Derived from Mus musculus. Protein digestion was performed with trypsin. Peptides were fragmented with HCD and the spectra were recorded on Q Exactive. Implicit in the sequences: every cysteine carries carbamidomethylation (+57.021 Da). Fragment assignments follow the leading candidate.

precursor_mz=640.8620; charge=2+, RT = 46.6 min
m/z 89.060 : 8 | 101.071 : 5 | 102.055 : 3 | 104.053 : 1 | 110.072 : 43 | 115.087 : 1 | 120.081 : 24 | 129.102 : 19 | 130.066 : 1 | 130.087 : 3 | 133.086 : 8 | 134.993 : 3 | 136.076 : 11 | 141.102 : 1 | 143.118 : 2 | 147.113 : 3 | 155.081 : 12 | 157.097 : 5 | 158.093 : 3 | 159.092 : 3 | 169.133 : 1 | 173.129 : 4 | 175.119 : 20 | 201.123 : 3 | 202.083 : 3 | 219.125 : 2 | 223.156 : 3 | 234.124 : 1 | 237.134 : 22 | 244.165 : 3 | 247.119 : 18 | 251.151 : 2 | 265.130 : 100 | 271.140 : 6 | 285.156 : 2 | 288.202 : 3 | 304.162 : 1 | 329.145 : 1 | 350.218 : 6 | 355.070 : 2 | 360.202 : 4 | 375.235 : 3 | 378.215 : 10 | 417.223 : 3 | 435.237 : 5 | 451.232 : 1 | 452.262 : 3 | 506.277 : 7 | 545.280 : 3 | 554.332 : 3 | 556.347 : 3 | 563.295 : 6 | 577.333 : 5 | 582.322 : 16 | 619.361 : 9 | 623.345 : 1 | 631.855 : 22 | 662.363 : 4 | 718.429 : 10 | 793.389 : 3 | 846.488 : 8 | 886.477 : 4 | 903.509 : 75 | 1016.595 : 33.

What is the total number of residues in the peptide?
The peptide has 11 residues.

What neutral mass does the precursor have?
It comes to 1279.709 Da, via (m/z − 1.00728) × 2.

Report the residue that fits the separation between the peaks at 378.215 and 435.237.
With a residue mass of 57.021, glycine (G) matches the gap of 57.022.

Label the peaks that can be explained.
175.119 (y1), 288.202 (y2), 375.235 (y3), 506.277 (y4), 619.361 (y5), 718.429 (y6), 846.488 (y7), 903.509 (y8), 452.262 (y8^2), 1016.595 (y9), 577.333 (y10^2), 265.130 (b2), 378.215 (b3), 435.237 (b4), 563.295 (b5), 662.363 (b6), 158.093 (y1-NH3), 886.477 (y8-NH3), 247.119 (b2-H2O), 360.202 (b3-H2O), 417.223 (b4-H2O), 545.280 (b5-H2O), 237.134 (a2), 350.218 (a3), 631.855 (parent-H2O^2), 173.129 (int. SI-CO), 201.123 (int. SI), 223.156 (int. HI-CO), 251.151 (int. HI), 285.156 (int. GQV), 101.071 (Imm-Q), 104.053 (Imm-M), 110.072 (Imm-H)

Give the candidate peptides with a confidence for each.
[+27.9949]-VHIGQVIMSIR - 90%

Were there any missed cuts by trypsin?
The peptide contains none.

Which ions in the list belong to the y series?
y1, y2, y3, y4, y5, y6, y7, y8, y9 and y10.

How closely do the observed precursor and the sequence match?
Theoretical m/z 640.8608; mass error +1.8 ppm.